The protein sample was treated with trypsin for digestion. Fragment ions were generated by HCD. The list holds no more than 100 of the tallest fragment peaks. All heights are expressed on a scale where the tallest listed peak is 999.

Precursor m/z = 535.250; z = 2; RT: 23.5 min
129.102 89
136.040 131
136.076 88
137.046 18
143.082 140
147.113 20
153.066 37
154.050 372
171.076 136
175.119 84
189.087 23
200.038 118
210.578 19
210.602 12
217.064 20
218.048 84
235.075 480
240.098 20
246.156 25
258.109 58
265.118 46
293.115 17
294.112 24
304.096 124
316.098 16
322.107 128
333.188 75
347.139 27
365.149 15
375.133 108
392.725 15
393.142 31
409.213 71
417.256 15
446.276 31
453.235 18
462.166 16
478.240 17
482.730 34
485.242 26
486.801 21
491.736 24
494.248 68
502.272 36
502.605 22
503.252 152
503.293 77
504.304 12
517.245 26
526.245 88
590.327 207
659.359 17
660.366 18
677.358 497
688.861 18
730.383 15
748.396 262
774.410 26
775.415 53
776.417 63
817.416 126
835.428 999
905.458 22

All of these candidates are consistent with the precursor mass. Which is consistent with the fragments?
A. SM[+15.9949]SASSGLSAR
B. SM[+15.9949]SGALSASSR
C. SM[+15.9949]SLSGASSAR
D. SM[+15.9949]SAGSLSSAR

It's A: SM[+15.9949]SASSGLSAR. Match counts for b and y ions: 13 for A, 6 for B, 8 for C and 10 for D.

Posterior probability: 99%
Peak labels: 171.076 b2-CH4SO+, 175.119 y1+, 217.064 b2-H2O+, 235.075 b2+, 246.156 y2+, 258.109 b3-CH4SO+, 294.112 a3+, 304.096 b3-H2O+, 322.107 b3+, 333.188 y3+, 365.149 a4+, 375.133 b4-H2O+, 393.142 b4+, 409.213 y9-H2O++, 446.276 y4+, 462.166 b5-H2O+, 482.730 y10-H2O++, 491.736 y10++, 503.252 parent-CH4SO++, 503.293 y5+, 526.245 parent-H2O++, 590.327 y6+, 677.358 y7+, 730.383 y8-H2O+, 748.396 y8+, 817.416 y9-H2O+, 835.428 y9+